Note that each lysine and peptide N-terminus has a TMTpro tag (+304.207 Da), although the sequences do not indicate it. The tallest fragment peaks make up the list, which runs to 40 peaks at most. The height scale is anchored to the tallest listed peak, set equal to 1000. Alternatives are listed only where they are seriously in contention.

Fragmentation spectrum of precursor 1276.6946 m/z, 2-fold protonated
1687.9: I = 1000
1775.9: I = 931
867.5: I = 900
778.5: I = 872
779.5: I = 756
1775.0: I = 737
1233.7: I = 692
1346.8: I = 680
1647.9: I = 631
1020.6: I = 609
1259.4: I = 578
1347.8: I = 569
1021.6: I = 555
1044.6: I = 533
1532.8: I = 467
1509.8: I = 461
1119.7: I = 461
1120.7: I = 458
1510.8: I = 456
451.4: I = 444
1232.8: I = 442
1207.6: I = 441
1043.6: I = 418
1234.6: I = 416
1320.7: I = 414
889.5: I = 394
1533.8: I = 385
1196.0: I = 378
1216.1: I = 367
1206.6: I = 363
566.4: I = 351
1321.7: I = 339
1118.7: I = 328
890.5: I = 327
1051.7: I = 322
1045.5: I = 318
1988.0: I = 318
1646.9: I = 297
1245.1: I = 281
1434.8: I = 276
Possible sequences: none found

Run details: The sample was prepared from Homo sapiens. Recorded for this sample: strain: HEK293T; material: cultured cells; extract: AHA-labelled newly synthesized proteins, streptavidin enrichment. Digested with trypsin. Note that the data were acquired on Orbitrap Fusion Lumos with CID fragmentation. Expect fragment mass errors of up to 0.5 m/z.